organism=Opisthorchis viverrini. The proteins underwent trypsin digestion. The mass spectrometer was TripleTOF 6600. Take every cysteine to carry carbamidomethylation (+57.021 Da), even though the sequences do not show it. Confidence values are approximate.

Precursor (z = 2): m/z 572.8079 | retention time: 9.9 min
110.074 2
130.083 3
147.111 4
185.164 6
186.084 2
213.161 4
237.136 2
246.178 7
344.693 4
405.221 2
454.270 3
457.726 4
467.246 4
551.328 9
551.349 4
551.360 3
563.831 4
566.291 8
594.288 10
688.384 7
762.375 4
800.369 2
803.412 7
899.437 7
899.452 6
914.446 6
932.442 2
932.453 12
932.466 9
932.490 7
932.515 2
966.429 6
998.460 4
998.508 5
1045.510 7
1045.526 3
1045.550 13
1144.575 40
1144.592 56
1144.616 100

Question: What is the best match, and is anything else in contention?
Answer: VLEDHPAHVK - almost certain

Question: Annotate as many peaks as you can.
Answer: H immonium 110.074 | y1-NH3 130.083 | y1 147.111 | a2 185.164 | b2 213.161 | y2 246.178 | y6^2+ 344.693 | internal PAHV 405.221 | y4 454.270 | y8-H2O^2+ 457.726 | y5 551.328 | a5 566.291 | b5 594.288 | y6 688.384 | b7 762.375 | y7 803.412 | b8 899.437 | y8-H2O 914.446 | y8 932.453 | b9 998.508 | y9 1045.550 | prec 1144.616

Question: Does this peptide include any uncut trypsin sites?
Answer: Missed cleavages: none.

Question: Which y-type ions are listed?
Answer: y1, y2, y4, y5, y6, y7, y8 and y9.